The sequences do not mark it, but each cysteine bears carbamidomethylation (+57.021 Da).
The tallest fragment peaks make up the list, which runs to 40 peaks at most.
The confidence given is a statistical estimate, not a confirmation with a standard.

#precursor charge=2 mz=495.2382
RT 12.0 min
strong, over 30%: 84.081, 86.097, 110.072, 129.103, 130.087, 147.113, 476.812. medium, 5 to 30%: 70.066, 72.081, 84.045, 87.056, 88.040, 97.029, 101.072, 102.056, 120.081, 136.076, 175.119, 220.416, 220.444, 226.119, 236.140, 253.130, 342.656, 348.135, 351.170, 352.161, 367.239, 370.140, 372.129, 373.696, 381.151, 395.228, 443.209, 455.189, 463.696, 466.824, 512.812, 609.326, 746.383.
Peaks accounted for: 147.113 -> y1; 395.228 -> y3; 609.326 -> y5; 746.383 -> y6; 373.696 -> y6++; 381.151 -> b3; 129.103 -> y1-H2O; 130.087 -> y1-NH3; 87.056 -> a1; 352.161 -> internal HVD; 72.081 -> immonium V; 84.045 -> immonium E-H2O; 84.081 -> immonium K-NH3; 88.040 -> immonium D; 102.056 -> immonium E; 110.072 -> immonium H; 120.081 -> immonium F
Interpretation: NEHVDTFK
Chance of being right: 0.95
Elemental formula: C43H64N12O15
Calculated monoisotopic mass: 988.4614 Da
Matched intensity: 56%
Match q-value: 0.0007
From protein: Phosphatidylinositol transfer protein, putative (PF3D7_1351000, Q8IDI9)
Location: 1036-1043
Organism: Plasmodium falciparum
Neutral mass: 988.462 Da
Stretches of unproven order: N1-E2, V4-D5, T6-F7

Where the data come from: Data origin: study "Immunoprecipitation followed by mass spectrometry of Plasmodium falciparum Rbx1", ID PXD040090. The biological source of the sample is Plasmodium falciparum 3D7. Protease used: trypsin. How were the spectra acquired? On Q Exactive HF, using HCD.